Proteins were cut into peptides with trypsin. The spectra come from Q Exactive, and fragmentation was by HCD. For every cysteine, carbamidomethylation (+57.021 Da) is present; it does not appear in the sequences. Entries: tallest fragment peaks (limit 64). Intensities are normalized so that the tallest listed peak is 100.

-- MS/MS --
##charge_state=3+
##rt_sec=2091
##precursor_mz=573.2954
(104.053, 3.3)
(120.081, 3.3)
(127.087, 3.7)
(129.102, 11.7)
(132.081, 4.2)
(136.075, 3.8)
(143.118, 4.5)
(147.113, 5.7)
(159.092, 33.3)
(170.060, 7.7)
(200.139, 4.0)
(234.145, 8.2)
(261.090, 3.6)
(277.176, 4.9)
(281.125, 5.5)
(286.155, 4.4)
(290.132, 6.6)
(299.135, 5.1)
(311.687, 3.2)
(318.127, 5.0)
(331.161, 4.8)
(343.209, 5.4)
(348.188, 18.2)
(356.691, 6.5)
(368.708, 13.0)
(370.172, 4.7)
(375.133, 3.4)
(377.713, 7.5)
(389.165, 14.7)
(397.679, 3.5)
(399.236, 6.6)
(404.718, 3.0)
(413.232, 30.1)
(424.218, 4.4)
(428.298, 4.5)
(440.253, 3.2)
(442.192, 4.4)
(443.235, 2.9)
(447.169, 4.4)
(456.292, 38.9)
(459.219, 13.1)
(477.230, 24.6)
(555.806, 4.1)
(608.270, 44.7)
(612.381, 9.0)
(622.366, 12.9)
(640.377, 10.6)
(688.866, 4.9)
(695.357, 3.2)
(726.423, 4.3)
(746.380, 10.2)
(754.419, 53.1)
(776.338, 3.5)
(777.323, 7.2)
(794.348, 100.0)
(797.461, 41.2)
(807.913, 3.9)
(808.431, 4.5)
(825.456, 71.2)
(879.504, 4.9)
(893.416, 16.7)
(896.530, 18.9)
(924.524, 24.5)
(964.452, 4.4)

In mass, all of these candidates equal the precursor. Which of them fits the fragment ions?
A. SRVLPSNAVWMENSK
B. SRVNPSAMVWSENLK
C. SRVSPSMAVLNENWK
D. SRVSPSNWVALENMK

Answer: A

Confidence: secure, 99%
What each peak is:
794.348	y6
825.456	b8
754.419	b7
608.270	y5
797.461	a8
456.292	b4
159.092	W immonium
413.232	b8²⁺
477.230	y4
924.524	b9
896.530	a9
348.188	y3
893.416	y7
389.165	y6-NH3²⁺
459.219	y4-H2O
368.708	b7-H2O²⁺
622.366	b6-H2O
129.102	y1-H2O
640.377	b6
612.381	a6
234.145	y2
377.713	b7²⁺
777.323	y6-NH3
290.132	internal WM-CO
147.113	y1
281.125	internal PSN-H2O
343.209	b3
299.135	internal PSN
318.127	internal WM
277.176	b5²⁺
331.161	y3-NH3
370.172	internal PSNA
428.298	a4
808.431	b8-NH3
447.169	internal WME
964.452	y8
286.155	internal VW
726.423	a7
555.806	b10²⁺
261.090	internal ME
776.338	y6-H2O
397.679	y6²⁺
375.133	internal MEN
104.053	M immonium
311.687	b6-H2O²⁺
404.718	b8-NH3²⁺